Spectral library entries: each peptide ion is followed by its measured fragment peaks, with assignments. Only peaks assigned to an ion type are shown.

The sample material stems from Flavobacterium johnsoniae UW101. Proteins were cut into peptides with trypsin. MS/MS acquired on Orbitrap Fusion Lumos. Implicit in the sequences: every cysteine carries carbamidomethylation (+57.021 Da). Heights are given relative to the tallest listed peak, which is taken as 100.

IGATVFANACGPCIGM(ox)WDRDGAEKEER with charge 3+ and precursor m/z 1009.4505
peak 171.11 / 35.1 <b2>
peak 175.12 / 44.5 <y1>
peak 212.10 / 32.6 <int GAT-18>
peak 230.11 / 19.3 <int GAT>
peak 242.15 / 20.2 <b3>
peak 257.12 / 5.8 <int ANA>
peak 304.16 / 58.3 <y2>
peak 311.17 / 38.0 <int AEK-18>
peak 315.11 / 8.4 <int CGP>
peak 318.18 / 6.3 <int VFA>
peak 325.19 / 51.3 <b4-18>
peak 329.18 / 17.9 <int AEK>
peak 333.15 / 9.2 <int FAN>
peak 343.20 / 14.5 <b4>
peak 348.19 / 6.8 <int TVF>
peak 404.19 / 8.0 <int FANA>
peak 424.25 / 18.0 <b5-18>
peak 433.20 / 7.5 <y3>
peak 545.26 / 16.6 <y9^2+>
peak 561.30 / 29.5 <y4>
peak 571.32 / 8.1 <b6-18>
peak 695.82 / 9.1 <y11^2+>
peak 765.84 / 10.5 <y13-64^2+>
peak 797.84 / 6.8 <y13^2+>
peak 801.37 / 6.5 <y7-17>
peak 818.40 / 100.0 <y7>
peak 915.41 / 12.0 <y8-18>
peak 933.42 / 17.9 <y8>
peak 950.93 / 18.3 <y16-64^2+>
peak 979.44 / 30.8 <y17-64^2+>
peak 982.92 / 5.2 <y16^2+>
peak 1011.44 / 11.5 <y17^2+>
peak 1059.45 / 30.6 <y18-64^2+>
peak 1059.95 / 43.3 <y18-64^2+ isotope>
peak 1071.51 / 11.9 <y9-18>
peak 1072.50 / 12.4 <y9-17>
peak 1089.52 / 23.7 <y9>
peak 1091.46 / 10.3 <y18^2+>
peak 1151.99 / 34.9 <y20-64^2+>
peak 1152.49 / 60.4 <y20-64^2+ isotope>
peak 1183.99 / 7.9 <y20^2+>
peak 1187.51 / 49.1 <y10-17>
peak 1219.51 / 10.5 <y21^2+>
peak 1261.04 / 62.8 <y22-64^2+>
peak 1284.53 / 7.2 <y22-17^2+>
peak 1293.04 / 7.6 <y22^2+>
peak 1373.59 / 7.1 <y11-17>
Probability: 0.99